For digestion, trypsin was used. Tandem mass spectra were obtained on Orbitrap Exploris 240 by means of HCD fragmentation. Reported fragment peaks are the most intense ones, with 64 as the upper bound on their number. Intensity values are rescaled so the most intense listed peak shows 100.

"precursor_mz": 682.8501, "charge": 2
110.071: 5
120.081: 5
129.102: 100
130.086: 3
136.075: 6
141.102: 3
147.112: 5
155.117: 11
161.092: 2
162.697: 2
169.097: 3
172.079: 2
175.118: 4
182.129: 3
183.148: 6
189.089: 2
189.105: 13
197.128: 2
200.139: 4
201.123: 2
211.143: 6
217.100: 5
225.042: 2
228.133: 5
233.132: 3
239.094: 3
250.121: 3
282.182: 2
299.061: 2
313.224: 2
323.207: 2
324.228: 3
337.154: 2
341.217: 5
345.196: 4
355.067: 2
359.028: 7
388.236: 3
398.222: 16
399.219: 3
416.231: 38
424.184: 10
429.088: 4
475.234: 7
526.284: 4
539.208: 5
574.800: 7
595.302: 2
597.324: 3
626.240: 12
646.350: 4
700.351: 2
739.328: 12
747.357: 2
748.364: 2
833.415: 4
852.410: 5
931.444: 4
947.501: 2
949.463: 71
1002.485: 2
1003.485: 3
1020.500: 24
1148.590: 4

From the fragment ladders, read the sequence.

Precursor at m/z 682.8501 and 2+, hence neutral mass 1363.686 Da.

The y-ion series, read from the C-terminus, with a start of 19.018 (water plus a proton):
y1 147.112: +128.094 = K
y2 250.121: +103.009 = C
y3 337.154: +87.033 = S
y4 424.184: +87.030 = S
y5 539.208: +115.024 = D
y6 626.240: +87.032 = S
y7 739.328: +113.088 = L/I
y8 852.410: +113.082 = L/I
y9 949.463: +97.053 = P
y10 1020.500: +71.037 = A
y11 1148.590: +128.090 = K
The last y ion falls 216.10 short of MH+, which corresponds to an unresolved gap

b ions: N-terminus first, starting mass one proton (1.007):
b2 217.100: +216.093 = possibly D + T, or E + S (order not shown)
b3 345.196: +128.096 = K
b4 416.231: +71.035 = A

Putting the steps together: <gap 216.093>KAPLLSDSSCK. This is not a full sequence. Leu and Ile weigh the same, so both are written L.

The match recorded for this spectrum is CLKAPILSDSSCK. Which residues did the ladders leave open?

216.093: CL, 216.093 by calculation
Peptide mass: 1363.684 Da (calculated).

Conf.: 99%
Assigned peaks: 129.102 y1-18, 130.086 y1-17, 141.102 internal AP-28, 147.112 y1, 169.097 internal AP, 183.148 internal PI-28, 189.105 a2, 200.139 internal KA, 201.123 internal LS, 211.143 internal PI, 217.100 b2, 250.121 y2, 282.182 internal API, 313.224 internal LKA, 324.228 internal PIL, 337.154 y3, 345.196 b3, 388.236 a4, 398.222 b4-18, 416.231 b4, 424.184 y4, 475.234 y9^2, 526.284 internal PILSD, 539.208 y5, 574.800 y11^2, 626.240 y6, 739.328 y7, 852.410 y8, 931.444 y9-18, 949.463 y9, 1002.485 y10-18, 1020.500 y10, 1148.590 y11